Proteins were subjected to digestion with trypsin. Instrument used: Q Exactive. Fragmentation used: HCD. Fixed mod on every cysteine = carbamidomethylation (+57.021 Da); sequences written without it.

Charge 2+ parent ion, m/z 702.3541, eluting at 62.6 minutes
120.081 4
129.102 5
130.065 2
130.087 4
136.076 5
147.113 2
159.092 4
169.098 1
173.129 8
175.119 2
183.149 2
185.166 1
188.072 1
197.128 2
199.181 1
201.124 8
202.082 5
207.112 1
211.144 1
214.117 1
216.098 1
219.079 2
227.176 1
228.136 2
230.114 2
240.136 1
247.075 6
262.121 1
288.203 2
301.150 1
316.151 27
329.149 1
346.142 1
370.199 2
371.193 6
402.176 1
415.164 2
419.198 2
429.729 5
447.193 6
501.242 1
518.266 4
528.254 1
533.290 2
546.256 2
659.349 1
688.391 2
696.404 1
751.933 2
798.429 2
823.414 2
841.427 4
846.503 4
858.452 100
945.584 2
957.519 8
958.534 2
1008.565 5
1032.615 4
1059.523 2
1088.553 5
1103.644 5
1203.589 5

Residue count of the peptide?
Number of residues: 12.

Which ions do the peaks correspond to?
858.452 = y7 | 316.151 = b3 | 173.129 = a2 | 957.519 = y8 | 201.124 = b2 | 247.075 = internal DM | 447.193 = b4 | 1088.553 = y9 | 429.729 = y7(2+) | 1203.589 = y10 | 841.427 = y7-17 | 518.266 = a5 | 419.198 = a4 | 533.290 = y4 | 197.128 = internal VP | 175.119 = y1 | 219.079 = internal DM-28 | 546.256 = b5 | 528.254 = b5-18 | 346.142 = internal DMV

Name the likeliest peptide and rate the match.
SLDMVPVECVVR (0.99)

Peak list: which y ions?
y1, y4, y7, y8, y9 and y10.